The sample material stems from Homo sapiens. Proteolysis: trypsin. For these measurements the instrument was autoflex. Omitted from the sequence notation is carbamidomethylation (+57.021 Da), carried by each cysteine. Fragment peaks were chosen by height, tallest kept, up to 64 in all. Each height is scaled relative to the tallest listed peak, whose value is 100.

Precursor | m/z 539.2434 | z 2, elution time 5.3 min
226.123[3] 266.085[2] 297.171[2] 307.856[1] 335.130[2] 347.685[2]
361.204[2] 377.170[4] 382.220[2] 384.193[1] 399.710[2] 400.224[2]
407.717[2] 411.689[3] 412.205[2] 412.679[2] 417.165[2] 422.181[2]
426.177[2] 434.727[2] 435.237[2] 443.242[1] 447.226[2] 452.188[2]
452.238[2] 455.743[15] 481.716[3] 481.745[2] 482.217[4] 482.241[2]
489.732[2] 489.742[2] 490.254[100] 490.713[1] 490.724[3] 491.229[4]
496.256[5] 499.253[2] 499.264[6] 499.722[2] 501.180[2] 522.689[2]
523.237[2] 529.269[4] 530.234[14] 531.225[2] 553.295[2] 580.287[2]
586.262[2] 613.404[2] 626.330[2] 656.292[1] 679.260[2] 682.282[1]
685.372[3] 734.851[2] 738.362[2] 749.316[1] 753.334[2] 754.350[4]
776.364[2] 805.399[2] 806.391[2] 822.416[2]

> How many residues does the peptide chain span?
8 residues.

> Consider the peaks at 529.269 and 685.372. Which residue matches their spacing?
The distance between the peaks is 156.103, which fits the residue mass of arginine (R), 156.101.

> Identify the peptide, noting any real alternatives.
S[+79.9663]PQREPQR
Confidence in the match: 0.98

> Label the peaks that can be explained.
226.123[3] [b4-H3PO4(2+)] 266.085[2] [none] 297.171[2] [none] 307.856[1] [none] 335.130[2] [none] 347.685[2] [none]
361.204[2] [none] 377.170[4] [none] 382.220[2] [y3-H2O] 384.193[1] [none] 399.710[2] [none] 400.224[2] [y3]
407.717[2] [none] 411.689[3] [none] 412.205[2] [none] 412.679[2] [none] 417.165[2] [none] 422.181[2] [none]
426.177[2] [none] 434.727[2] [none] 435.237[2] [none] 443.242[1] [none] 447.226[2] [y7-NH3(2+)] 452.188[2] [b7(2+)]
452.238[2] [none] 455.743[15] [y7(2+)] 481.716[3] [none] 481.745[2] [none] 482.217[4] [none] 482.241[2] [none]
489.732[2] [none] 489.742[2] [none] 490.254[100] [precursor-H3PO4(2+)] 490.713[1] [none] 490.724[3] [none] 491.229[4] [none]
496.256[5] [none] 499.253[2] [none] 499.264[6] [none] 499.722[2] [none] 501.180[2] [none] 522.689[2] [none]
523.237[2] [none] 529.269[4] [y4] 530.234[14] [precursor-H2O(2+)] 531.225[2] [none] 553.295[2] [none] 580.287[2] [b5-H3PO4]
586.262[2] [none] 613.404[2] [none] 626.330[2] [none] 656.292[1] [none] 679.260[2] [none] 682.282[1] [none]
685.372[3] [y5] 734.851[2] [none] 738.362[2] [none] 749.316[1] [none] 753.334[2] [none] 754.350[4] [none]
776.364[2] [none] 805.399[2] [b7-H3PO4] 806.391[2] [none] 822.416[2] [none]

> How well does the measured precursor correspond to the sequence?
The error is -3.9 ppm, given a calculated m/z of 539.2455.

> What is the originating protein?
Serine/threonine-protein kinase PAK 4 (PAK4, O96013), residues 291 to 298.

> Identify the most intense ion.
The annotation at m/z 490.254 is precursor-H3PO4(2+), which stands for the whole peptide after loss of phosphoric acid.